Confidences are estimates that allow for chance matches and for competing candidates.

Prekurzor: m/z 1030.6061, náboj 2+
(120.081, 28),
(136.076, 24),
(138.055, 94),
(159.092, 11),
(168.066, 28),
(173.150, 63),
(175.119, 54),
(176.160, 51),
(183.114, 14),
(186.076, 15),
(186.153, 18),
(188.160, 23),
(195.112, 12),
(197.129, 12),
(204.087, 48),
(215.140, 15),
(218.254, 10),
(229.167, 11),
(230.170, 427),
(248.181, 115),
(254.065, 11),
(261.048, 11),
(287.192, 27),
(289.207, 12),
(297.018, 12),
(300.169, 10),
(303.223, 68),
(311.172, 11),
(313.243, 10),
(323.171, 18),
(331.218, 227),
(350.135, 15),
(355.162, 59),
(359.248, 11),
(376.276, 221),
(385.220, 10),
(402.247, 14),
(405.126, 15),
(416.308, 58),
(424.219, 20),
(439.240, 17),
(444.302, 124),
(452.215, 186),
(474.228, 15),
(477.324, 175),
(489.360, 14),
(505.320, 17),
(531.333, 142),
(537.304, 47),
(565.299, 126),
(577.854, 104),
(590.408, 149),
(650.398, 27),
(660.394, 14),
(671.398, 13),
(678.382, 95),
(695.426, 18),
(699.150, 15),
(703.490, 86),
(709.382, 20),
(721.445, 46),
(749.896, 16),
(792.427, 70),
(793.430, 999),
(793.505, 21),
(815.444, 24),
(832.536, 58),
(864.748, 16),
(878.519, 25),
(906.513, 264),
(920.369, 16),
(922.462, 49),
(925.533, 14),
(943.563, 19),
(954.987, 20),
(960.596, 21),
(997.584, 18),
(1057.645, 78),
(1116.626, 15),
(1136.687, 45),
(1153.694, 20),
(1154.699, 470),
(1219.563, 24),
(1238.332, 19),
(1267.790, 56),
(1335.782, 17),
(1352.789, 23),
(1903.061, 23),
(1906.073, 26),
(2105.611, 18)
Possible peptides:
1) [TMT6plex]-TISFDIPPQEILTK[TMT6plex] (high)
PTMs: a TMT 6/10/11-plex tag on the N-terminus and a TMT 6/10/11-plex tag on K14
Intensity explained: 75%
Cleavages seen: 12 of 13
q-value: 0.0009
Protein match: Stomatin (STOM, P27105)
Species: Homo sapiens
Precursor neutral mass: 2059.198 Da
Order not fixed by the main ion series: F4-D5
Fragment ions: 376.276 y1 | 477.324 y2 | 590.408 y3 | 703.490 y4 | 832.536 y5 | 960.596 y6 | 1057.645 y7 | 1154.699 y8 | 577.854 y8(2+) | 1267.790 y9 | 331.218 b1 | 444.302 b2 | 531.333 b3 | 793.430 b5 | 906.513 b6 | 359.248 y1-NH3 | 943.563 y6-NH3 | 1136.687 y8-H2O | 660.394 b4-H2O | 303.223 a1 | 416.308 a2 | 878.519 a6 | 195.112 internal PP | 197.129 internal LT-H2O | 215.140 internal LT | 323.171 internal PPQ | 350.135 internal SFD | 355.162 internal PQE | 452.215 internal PPQE | 565.299 internal PPQEI | 678.382 internal PPQEIL | 120.081 imm. F | 230.170 intact tag

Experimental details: Source organism: Homo sapiens. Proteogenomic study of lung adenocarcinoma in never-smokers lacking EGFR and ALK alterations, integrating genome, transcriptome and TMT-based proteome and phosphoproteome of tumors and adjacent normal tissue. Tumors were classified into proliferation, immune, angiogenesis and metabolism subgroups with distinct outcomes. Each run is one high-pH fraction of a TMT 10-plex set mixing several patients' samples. The sample: material: lung tissue; clinical group: never-smoker lung adenocarcinoma without EGFR or ALK alteration; extract: tryptic peptides, high-pH reversed-phase fraction, global proteome; fraction: 7. The sample was digested using trypsin. Acquisition details: instrument Q Exactive, fragmentation HCD.